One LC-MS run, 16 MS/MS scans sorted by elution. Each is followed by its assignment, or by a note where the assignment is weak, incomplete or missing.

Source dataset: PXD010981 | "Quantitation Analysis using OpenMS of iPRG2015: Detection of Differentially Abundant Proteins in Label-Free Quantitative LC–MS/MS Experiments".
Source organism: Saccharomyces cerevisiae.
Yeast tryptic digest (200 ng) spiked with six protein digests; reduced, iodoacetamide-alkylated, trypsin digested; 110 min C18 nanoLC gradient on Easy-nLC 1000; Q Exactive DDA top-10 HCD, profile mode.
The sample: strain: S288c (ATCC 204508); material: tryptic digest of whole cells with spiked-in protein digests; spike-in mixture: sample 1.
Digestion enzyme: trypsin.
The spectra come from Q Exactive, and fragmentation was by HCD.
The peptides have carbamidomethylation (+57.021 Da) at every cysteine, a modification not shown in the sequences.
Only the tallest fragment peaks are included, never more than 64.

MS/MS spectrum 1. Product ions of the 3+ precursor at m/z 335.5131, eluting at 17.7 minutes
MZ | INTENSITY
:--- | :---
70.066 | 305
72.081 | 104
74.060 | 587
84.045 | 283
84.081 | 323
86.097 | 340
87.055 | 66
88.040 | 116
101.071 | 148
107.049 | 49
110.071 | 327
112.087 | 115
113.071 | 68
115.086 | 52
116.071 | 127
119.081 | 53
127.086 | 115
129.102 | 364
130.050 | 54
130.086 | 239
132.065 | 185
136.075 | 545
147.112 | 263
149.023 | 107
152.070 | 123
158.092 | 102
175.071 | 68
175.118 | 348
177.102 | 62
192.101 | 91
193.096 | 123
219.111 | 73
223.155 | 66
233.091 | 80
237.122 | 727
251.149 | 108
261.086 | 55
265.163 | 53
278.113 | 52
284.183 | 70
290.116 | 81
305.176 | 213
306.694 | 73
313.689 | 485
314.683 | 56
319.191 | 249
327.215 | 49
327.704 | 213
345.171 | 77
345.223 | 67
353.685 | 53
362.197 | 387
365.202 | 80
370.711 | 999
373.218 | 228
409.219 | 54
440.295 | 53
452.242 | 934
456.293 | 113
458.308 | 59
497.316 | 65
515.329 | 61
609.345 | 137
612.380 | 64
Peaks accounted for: none made
Best match: unidentified

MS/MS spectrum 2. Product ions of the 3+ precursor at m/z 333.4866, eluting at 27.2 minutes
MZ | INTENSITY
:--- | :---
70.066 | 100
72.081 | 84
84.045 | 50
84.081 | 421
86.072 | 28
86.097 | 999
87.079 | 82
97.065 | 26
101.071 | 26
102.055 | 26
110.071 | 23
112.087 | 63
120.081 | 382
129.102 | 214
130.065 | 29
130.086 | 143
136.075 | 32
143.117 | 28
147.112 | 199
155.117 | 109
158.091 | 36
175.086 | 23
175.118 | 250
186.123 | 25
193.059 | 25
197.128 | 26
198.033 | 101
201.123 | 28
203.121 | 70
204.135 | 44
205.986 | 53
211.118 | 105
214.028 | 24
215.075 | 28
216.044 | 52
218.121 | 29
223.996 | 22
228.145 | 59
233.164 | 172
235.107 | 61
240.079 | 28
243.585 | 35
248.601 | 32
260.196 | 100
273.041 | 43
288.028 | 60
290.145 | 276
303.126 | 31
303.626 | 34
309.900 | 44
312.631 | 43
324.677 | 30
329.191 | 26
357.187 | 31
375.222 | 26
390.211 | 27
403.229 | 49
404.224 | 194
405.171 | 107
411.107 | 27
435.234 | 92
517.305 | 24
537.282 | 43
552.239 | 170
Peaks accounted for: none made
Best match: none found

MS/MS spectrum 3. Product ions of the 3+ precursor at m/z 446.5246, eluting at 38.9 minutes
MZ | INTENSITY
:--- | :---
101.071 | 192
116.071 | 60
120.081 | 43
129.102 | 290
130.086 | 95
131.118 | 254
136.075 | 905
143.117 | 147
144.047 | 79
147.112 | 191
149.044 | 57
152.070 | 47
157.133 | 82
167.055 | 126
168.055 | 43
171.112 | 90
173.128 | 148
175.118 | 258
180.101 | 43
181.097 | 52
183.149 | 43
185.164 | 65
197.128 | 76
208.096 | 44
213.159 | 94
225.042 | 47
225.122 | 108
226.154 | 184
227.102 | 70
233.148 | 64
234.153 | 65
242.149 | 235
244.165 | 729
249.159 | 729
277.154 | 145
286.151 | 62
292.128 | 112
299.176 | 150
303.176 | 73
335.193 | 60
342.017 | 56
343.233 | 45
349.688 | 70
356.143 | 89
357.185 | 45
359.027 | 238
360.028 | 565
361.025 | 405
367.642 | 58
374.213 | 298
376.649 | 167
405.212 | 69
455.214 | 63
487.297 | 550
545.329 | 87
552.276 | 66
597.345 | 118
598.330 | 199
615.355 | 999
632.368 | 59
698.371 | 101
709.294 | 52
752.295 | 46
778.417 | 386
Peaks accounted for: none made
Best match: unassigned

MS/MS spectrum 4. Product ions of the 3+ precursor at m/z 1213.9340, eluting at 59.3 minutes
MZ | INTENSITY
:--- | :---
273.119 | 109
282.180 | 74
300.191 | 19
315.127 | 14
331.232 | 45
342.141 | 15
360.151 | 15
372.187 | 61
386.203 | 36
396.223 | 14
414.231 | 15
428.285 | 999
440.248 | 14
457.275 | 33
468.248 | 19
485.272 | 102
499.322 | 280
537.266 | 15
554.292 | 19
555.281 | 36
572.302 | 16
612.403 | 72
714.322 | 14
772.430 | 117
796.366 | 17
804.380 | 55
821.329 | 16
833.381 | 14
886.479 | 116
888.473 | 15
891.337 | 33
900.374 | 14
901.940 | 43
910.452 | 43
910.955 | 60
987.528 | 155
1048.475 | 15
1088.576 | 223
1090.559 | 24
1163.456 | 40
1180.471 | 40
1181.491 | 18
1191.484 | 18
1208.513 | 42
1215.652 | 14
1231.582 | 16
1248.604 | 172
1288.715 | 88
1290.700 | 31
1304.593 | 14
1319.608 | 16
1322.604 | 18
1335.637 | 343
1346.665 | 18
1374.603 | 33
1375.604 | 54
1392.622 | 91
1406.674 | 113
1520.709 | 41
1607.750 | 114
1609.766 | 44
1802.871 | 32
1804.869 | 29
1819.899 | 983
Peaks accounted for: none made
Best match: no peptide assigned

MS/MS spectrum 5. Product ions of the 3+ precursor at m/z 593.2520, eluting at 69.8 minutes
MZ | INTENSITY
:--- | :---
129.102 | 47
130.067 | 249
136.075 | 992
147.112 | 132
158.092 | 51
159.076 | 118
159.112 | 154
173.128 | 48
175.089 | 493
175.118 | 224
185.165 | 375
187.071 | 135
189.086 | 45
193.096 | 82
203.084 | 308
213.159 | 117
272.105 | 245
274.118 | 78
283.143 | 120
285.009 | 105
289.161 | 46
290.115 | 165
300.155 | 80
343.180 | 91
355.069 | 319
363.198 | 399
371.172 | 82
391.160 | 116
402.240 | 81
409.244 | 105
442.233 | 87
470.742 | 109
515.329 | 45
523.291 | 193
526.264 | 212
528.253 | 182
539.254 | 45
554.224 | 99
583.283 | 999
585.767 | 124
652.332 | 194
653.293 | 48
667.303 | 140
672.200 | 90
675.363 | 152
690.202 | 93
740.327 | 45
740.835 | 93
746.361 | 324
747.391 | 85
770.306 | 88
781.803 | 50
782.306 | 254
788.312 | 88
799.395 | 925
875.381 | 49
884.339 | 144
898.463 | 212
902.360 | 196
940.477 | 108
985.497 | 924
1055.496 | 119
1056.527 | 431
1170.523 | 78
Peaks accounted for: none made
Best match: no confident match

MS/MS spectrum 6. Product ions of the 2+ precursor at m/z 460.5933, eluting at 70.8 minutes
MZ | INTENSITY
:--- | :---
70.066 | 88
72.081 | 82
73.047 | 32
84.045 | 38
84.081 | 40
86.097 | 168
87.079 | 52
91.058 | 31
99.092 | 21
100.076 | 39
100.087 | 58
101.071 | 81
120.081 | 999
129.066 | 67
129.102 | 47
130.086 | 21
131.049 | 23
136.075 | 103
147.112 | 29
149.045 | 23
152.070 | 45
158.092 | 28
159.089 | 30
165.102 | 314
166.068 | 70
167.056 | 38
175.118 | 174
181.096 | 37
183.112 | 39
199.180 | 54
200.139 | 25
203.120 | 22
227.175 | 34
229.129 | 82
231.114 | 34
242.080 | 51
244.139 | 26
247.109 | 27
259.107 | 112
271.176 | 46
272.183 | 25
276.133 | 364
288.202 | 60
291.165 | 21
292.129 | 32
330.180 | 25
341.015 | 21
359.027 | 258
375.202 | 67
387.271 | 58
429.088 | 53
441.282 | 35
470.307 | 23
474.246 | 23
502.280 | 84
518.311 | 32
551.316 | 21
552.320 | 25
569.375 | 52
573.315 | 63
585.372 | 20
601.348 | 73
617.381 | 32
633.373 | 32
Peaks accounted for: none made
Best match: unassigned

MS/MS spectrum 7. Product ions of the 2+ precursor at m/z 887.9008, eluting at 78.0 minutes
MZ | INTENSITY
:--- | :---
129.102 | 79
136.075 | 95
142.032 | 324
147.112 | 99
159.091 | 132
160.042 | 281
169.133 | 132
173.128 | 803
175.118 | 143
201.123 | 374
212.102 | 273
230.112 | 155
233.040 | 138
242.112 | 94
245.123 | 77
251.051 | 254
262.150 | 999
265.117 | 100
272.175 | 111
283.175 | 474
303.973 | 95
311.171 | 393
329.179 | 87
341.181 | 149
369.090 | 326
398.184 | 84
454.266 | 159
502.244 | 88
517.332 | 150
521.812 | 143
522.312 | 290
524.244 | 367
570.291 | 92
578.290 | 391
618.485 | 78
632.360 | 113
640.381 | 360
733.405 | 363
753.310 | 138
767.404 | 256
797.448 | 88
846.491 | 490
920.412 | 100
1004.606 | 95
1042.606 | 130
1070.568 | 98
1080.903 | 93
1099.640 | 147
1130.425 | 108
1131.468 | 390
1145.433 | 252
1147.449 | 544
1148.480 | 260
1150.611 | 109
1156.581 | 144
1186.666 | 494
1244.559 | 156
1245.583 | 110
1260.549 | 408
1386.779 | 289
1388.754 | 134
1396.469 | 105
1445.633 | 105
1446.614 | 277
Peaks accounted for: none made
Best match: not identified

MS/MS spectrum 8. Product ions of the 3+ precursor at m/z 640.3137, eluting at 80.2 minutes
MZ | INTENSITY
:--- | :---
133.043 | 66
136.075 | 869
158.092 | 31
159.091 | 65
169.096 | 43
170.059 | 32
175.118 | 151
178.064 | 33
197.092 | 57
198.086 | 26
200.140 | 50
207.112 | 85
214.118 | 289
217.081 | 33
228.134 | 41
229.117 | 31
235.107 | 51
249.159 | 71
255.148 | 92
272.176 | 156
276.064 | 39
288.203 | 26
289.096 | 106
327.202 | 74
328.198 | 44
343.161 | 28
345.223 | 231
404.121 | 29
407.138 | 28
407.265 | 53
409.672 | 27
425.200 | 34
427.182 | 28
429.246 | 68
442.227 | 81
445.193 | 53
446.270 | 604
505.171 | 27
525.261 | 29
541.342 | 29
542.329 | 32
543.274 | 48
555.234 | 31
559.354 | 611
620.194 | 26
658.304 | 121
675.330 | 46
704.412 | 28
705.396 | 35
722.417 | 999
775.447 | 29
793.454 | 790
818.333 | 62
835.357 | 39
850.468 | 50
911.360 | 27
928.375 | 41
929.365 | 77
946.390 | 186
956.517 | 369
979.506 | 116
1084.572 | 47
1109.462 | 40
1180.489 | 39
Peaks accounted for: none made
Best match: unidentified

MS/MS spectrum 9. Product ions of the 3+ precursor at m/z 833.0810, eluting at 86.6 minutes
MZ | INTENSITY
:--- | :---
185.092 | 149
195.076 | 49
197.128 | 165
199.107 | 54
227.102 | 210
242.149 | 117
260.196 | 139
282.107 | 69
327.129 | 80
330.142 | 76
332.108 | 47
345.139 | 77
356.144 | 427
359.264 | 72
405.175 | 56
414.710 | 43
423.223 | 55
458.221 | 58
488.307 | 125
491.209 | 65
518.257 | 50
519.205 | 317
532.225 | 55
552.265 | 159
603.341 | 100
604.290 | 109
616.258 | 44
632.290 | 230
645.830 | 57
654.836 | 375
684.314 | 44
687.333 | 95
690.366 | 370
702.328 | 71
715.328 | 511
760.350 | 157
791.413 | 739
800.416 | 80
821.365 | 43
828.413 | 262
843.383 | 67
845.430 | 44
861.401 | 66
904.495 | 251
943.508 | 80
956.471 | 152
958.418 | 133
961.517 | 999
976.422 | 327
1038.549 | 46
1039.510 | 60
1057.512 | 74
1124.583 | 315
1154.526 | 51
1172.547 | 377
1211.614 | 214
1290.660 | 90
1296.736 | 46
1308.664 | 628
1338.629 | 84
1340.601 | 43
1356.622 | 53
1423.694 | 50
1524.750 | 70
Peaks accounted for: none made
Best match: unidentified

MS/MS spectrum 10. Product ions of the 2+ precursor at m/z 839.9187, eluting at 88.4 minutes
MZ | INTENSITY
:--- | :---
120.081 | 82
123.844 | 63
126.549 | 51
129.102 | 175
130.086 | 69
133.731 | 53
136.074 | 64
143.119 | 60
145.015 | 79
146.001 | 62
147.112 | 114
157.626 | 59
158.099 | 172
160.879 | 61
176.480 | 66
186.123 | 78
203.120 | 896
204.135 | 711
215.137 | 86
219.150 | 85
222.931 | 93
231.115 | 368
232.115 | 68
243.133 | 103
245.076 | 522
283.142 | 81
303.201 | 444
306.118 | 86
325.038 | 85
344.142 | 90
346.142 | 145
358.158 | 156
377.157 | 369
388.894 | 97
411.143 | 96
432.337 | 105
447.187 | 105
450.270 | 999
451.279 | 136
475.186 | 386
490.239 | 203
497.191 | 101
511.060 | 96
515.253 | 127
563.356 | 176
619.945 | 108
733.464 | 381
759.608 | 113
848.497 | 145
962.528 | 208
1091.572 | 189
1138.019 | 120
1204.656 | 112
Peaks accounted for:
m/z 147.112: y1 +K
m/z 204.135: y2 +G
m/z 303.201: y3 +V
m/z 450.270: y4 +F
m/z 129.102: y1-H2O
m/z 130.086: y1-NH3
m/z 186.123: y2-H2O
m/z 120.081: Imm-F
Best match: KKIEEDQDQDFVGK
Est. probability: 55%

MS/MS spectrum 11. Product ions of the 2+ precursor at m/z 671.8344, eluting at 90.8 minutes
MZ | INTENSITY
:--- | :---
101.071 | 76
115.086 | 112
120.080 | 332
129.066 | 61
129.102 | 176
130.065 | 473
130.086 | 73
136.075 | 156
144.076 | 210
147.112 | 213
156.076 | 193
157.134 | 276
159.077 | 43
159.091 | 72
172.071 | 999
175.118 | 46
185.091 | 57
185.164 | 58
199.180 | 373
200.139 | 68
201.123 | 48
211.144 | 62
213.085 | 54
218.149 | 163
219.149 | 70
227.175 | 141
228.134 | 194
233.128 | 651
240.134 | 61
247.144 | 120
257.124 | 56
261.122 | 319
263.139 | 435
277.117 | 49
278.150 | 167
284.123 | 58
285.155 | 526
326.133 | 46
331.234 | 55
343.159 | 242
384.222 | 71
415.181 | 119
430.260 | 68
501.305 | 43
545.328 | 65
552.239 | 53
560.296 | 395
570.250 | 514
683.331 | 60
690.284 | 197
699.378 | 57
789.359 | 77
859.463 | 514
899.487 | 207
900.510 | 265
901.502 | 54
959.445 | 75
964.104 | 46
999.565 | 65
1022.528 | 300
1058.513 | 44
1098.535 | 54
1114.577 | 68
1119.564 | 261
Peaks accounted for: none made
Best match: no peptide assigned

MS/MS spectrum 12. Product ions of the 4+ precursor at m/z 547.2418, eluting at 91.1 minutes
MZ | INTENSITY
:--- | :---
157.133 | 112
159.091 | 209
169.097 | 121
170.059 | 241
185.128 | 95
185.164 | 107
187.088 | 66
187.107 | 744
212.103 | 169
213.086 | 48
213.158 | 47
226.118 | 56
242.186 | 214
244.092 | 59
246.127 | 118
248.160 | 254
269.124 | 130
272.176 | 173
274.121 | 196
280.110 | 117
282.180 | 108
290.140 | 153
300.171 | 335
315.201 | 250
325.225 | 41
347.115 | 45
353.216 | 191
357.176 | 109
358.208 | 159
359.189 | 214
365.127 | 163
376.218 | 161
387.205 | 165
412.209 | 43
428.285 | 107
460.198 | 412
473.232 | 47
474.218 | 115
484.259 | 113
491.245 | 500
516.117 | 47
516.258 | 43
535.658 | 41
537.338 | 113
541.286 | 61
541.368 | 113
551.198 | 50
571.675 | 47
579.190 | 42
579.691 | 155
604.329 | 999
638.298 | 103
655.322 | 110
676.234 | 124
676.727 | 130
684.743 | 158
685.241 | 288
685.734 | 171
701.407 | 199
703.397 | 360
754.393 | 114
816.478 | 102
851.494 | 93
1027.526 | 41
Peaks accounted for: none made
Best match: no reliable match

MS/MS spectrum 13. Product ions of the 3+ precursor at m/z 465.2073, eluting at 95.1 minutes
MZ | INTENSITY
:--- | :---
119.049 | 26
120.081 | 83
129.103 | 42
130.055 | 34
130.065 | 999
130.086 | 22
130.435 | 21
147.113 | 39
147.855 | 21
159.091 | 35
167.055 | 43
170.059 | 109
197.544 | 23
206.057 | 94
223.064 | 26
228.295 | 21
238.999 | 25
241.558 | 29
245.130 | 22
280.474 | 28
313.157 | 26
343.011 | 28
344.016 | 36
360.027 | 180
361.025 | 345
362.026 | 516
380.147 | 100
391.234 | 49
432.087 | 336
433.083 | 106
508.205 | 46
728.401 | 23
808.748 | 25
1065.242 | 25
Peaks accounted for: none made
Best match: none found

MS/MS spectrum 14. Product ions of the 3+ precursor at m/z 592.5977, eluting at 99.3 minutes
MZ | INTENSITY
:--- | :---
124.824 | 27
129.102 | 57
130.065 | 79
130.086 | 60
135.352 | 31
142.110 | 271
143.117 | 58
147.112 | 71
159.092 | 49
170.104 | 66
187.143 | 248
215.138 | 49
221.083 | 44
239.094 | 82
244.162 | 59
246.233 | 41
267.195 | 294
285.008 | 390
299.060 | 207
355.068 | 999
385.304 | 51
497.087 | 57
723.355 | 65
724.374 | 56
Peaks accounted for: none made
Best match: none found

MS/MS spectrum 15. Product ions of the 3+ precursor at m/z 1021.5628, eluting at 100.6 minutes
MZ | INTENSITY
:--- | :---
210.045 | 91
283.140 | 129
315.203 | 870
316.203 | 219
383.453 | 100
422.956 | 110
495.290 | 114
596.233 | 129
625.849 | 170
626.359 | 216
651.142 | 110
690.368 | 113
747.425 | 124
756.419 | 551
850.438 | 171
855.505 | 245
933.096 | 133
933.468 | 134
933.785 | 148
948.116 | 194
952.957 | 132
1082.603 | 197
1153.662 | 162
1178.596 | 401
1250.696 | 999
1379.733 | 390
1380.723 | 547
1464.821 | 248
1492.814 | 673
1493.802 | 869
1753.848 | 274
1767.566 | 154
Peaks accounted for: none made
Best match: none found

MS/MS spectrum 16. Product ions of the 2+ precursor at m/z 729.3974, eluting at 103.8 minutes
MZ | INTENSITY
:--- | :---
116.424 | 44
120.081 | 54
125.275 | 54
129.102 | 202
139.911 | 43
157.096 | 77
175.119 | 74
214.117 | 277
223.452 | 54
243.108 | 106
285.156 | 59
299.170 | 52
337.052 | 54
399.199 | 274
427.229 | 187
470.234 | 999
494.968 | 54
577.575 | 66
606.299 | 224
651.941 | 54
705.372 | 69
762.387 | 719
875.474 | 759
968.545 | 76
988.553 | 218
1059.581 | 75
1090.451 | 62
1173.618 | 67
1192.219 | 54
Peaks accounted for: none made
Best match: unidentified